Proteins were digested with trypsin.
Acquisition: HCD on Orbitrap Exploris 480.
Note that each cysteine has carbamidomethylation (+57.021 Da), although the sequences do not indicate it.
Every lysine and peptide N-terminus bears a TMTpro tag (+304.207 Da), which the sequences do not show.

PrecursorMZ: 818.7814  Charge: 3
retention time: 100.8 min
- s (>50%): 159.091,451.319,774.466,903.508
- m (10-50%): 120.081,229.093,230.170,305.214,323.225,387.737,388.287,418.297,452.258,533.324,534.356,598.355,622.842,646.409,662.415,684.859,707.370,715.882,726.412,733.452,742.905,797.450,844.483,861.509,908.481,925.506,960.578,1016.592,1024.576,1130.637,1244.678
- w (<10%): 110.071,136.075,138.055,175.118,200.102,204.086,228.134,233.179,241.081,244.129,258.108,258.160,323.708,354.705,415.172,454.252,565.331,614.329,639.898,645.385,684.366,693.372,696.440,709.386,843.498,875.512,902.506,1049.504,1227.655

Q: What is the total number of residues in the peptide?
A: It contains 15 residues.

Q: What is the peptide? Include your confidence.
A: LDLQEINNWVQAQM(ox)K - 0.99

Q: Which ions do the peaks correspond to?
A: {"y1 +K": 451.319, "y2 +M(ox)": 598.355, "y3 +Q": 726.412, "y4 +A": 797.450, "y5 +Q": 925.506, "y6 +V": 1024.576, "b1 +L": 418.297, "b2 +D": 533.324, "b3 +L": 646.409, "b4 +Q": 774.466, "b5 +E": 903.508, "b6 +I": 1016.592, "b7 +N": 1130.637, "b8 +N": 1244.678, "y2-CH4SO": 534.356, "y3-CH4SO": 662.415, "y3-NH3": 709.386, "y4-CH4SO": 733.452, "y5-CH4SO": 861.509, "y5-NH3": 908.481, "y6-CH4SO": 960.578, "b8-NH3": 1227.655, "a5": 875.512, "int(QA)": 200.102, "int(IN)": 228.134, "int(NN)": 229.093, "int(QE)": 258.108, "int(NNW)": 415.172, "imm W": 159.091, "cleaved tag": 305.214}

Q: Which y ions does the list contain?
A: y1, y2, y3, y4, y5 and y6.

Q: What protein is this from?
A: Pigment epithelium-derived factor (SERPINF1, P36955), residues 175 to 189.

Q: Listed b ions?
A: b1, b2, b3, b4, b5, b6, b7 and b8.